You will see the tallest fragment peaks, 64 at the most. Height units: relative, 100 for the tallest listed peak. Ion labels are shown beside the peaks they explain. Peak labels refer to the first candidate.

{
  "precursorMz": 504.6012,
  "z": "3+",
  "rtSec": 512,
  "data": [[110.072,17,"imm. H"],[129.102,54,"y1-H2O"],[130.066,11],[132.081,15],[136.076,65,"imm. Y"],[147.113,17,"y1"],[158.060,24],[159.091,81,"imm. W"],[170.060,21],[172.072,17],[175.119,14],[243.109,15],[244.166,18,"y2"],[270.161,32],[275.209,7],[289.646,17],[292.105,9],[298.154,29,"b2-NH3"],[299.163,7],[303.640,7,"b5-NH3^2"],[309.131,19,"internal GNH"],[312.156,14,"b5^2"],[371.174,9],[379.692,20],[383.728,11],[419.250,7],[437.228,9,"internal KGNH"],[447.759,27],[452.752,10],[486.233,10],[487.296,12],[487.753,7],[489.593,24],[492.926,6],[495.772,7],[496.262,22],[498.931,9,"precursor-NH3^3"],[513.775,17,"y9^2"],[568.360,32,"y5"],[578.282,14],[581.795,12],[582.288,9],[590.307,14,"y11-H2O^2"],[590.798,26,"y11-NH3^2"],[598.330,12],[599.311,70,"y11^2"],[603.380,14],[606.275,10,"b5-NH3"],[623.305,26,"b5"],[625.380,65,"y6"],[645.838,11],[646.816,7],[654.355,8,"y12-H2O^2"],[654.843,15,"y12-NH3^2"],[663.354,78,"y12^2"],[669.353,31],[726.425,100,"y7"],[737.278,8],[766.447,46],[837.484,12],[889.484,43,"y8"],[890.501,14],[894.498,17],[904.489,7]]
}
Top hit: WKGNHYTGPARPK, probability 99%
Modifications: none | Elemental formula: C69H102N22O17 | Source protein: Uncharacterized protein (Amuc_1704, B2UMG6) | Organism: Akkermansia muciniphila | Residues the ladder does not order: G3-N4, P9-R11
Likely interfering peptide: NGAYNTLKK [z=2] - 172.072 b2, 243.109 b3, 275.209 y2, 603.380 y5, 766.447 y6, 837.484 y7, 894.498 y8

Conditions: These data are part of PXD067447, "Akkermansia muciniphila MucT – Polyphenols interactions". Sampled organism(s): Akkermansia muciniphila ATCC BAA-835. The sample: strain: MucT (ATCC BAA-835); material: cells; medium: basal medium; treatment: vehicle control; time: 21 h. The protease here was trypsin. Precursors were fragmented using HCD; instrument: Orbitrap Exploris 480.